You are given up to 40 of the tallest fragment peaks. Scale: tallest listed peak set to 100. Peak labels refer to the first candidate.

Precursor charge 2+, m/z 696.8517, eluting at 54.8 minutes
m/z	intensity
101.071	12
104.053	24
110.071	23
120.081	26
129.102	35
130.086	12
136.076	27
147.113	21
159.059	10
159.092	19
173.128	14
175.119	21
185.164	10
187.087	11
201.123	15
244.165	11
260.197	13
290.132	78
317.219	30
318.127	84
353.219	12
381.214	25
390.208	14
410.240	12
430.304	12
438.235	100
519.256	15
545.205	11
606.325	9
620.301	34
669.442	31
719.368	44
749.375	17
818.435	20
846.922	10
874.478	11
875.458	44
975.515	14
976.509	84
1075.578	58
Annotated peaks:
175.119: y1
390.208: y4
519.256: y5
620.301: y6
719.368: y7
818.435: y8
875.458: y9
438.235: y9++
976.509: y10
1075.578: y11
318.127: b2
290.132: a2
173.128: internal VT-CO
201.123: internal VT
104.053: M immonium
159.092: W immonium
Matches:
- MWVTGVVTQ(deam)GASR, 99%
Mods: deamidation on Q9 | Elemental formula: C60H97N17O19S | Calculated monoisotopic mass: 1391.6867 Da | Share of listed intensity explained: 62% | Cleavages seen: 9 of 12 | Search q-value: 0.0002 | From protein: Lactadherin (MFGE8, Q08431) | Observed mass: 1391.689 Da | Order not shown by the fragments: M1-W2, G10-S12

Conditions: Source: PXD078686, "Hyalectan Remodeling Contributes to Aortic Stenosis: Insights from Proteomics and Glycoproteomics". The sample was sourced from Homo sapiens. The sample: material: aortic valve leaflet; extract: 4 M guanidine hydrochloride extract (core matrisome), deglycosylated. The protease here was trypsin. Spectra were acquired by HCD fragmentation; the instrument was Q Exactive HF.